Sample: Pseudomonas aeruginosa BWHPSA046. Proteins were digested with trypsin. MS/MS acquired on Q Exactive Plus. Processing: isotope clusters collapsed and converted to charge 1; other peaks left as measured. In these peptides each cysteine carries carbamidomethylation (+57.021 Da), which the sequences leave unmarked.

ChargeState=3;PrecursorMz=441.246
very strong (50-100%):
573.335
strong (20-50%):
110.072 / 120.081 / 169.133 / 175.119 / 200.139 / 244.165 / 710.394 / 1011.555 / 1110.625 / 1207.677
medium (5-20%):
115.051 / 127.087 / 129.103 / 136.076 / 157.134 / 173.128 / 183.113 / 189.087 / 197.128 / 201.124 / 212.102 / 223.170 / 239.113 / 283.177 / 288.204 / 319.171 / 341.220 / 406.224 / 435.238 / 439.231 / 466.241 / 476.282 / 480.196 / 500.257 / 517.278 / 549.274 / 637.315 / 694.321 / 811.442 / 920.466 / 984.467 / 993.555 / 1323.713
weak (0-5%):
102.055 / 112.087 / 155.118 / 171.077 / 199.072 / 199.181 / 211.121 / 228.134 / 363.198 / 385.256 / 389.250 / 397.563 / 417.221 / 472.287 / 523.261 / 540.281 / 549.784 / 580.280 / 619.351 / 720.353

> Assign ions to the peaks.
175.119 y1 +R, 389.250 y3 +IT, 476.282 y4 +S, 573.335 y5 +P, 710.394 y6 +H, 811.442 y7 +T, 406.224 y7(2+), 1011.555 y9 +TV, 1110.625 y10 +V, 1207.677 y11 +P, 115.051 b2 +GG, 212.102 b3 +P, 993.555 y9-H2O, 435.238 p-H2O(3+), 169.133 int(PV-CO), 173.128 int(VT-CO), 183.113 int(VT-H2O), 197.128 int(PV), 201.124 int(VT), 211.121 int(TH-CO), 239.113 int(TH), 439.231 int(TVTH), 110.072 immonium H, 112.087 immonium R-NH3

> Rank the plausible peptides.
1. GGPVTVTHPSITR, almost certain, 99%